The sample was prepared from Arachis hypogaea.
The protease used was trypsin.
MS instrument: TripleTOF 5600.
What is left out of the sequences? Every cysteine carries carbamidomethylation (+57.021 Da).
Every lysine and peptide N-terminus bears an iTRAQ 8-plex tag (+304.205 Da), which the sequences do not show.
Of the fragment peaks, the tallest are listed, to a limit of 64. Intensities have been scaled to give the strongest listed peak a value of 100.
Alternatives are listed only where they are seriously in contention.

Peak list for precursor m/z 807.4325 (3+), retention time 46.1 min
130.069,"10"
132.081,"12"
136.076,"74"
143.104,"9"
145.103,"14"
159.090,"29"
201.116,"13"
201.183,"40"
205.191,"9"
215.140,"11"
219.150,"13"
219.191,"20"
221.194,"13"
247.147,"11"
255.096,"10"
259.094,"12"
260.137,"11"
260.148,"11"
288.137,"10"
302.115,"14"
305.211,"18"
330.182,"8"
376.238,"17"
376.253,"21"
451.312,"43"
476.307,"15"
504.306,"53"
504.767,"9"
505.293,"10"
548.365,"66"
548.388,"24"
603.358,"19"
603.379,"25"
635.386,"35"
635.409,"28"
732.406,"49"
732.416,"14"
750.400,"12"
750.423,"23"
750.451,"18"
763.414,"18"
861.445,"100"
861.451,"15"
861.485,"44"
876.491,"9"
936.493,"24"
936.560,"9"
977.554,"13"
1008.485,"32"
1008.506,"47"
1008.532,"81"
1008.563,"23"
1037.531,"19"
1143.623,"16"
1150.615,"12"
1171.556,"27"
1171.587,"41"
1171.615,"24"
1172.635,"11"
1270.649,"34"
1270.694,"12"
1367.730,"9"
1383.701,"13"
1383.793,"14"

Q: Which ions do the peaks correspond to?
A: 451.312: y(1) +K | 548.365: y(2) +P | 635.409: y(3) +S | 750.423: y(4) +D | 936.493: y(5) +W | 1037.531: y(6) +T | 1150.615: y(7) +I | 376.253: b(1) +A | 504.306: b(2) +Q | 603.379: b(3) +V | 732.416: b(4) +E | 861.451: b(5) +E | 1008.532: b(6) +F | 1171.587: b(7) +Y | 1270.649: b(8) +V | 476.307: a(2) | 136.076: immonium Y | 159.090: immonium W | 305.211: intact tag

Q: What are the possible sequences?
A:
1) AQVEEFYVITWDSPK - almost certain, 99%